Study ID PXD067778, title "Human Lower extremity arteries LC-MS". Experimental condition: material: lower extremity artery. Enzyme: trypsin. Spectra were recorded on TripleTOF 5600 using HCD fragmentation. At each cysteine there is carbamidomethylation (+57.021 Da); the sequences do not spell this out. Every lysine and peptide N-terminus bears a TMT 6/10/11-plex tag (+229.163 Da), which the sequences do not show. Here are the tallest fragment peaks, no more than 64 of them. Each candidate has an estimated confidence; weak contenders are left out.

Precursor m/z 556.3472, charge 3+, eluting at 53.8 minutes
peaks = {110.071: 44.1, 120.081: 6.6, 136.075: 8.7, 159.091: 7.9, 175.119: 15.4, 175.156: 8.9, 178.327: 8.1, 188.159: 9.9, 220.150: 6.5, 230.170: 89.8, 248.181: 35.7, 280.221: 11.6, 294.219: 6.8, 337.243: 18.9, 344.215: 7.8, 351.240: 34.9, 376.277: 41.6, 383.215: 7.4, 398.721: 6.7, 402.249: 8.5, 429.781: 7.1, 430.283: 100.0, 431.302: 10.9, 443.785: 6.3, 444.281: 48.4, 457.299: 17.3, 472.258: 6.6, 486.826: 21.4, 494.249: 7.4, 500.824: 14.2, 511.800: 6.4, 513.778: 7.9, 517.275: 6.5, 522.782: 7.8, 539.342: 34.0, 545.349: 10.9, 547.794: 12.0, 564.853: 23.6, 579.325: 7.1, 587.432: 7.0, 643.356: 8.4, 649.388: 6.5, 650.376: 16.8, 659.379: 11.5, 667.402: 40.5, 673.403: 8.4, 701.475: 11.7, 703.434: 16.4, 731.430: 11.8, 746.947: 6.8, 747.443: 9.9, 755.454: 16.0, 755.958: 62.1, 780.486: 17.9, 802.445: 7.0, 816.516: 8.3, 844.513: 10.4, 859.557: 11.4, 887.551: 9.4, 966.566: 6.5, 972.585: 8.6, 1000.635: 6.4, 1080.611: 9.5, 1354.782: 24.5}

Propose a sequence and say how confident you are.
KNWIQYK
Posterior probability: 0.99

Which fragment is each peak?
376.277 → y1
539.342 → y2
667.402 → y3
780.486 → y4
966.566 → y5
1080.611 → y6
587.432 → b1
294.219 → b1(2+)
701.475 → b2
351.240 → b2(2+)
887.551 → b3
444.281 → b3(2+)
1000.635 → b4
500.824 → b4(2+)
564.853 → b5(2+)
649.388 → y3-H2O
650.376 → y3-NH3
859.557 → a3
136.075 → immonium Y
159.091 → immonium W
230.170 → intact tag

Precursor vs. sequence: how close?
Referenced to the computed m/z of 556.3464, the error is +1.4 ppm.

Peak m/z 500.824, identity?
It is b4(2+) at m/z 500.824: the first 4 residues (KNWI), charge 2+.